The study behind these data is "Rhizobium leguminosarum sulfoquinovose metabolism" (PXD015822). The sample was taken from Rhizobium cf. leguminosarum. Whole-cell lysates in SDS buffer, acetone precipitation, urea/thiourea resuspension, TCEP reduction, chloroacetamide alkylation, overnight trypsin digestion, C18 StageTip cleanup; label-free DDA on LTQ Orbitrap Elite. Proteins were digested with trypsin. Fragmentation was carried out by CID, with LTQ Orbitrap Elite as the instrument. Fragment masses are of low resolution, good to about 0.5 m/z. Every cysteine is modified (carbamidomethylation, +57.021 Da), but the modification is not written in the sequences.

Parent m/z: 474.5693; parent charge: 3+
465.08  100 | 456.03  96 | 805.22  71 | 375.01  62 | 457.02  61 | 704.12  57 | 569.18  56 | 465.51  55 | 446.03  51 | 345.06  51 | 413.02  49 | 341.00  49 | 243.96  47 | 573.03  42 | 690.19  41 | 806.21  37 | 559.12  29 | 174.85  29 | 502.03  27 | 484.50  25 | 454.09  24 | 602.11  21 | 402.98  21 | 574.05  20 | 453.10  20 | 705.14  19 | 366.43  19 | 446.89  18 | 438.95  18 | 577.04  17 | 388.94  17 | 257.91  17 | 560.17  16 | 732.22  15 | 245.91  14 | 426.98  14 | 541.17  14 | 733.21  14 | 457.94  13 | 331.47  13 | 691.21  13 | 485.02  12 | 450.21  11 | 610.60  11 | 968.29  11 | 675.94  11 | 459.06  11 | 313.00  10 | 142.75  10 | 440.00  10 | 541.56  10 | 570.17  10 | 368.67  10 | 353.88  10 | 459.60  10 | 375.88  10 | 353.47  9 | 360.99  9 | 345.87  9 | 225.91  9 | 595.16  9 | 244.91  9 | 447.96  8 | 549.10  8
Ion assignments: y(2) +PK (243.96), y(3) +P (341.00), y(4) +L (454.09), y(5) +D (569.18), y(6) +Y (732.22), y(10)++ (602.11), y(11)++ +M(+15.99) (675.94), b(5) (577.04), b(6) +L (690.19), b(7)++ +Y (426.98), b(8) +D (968.29), b(8)++ (484.50), b(9)++ +L (541.17), a(5) (549.10), y(5) isotope (570.17), b(6) isotope (691.21)
Proposed peptide: AM(+15.99)DKDLYDLPPK
Estimated probability: 99%
Other contenders: none close
Calculated monoisotopic mass: 1420.6908 Da
Precursor mass error: -3.3 ppm
Intensity explained: 23%
Backbone bonds with an ion: 8 of 11
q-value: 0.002
Measured neutral mass: 1420.686 Da
Order not shown by the fragments: D3-D5, P11-K12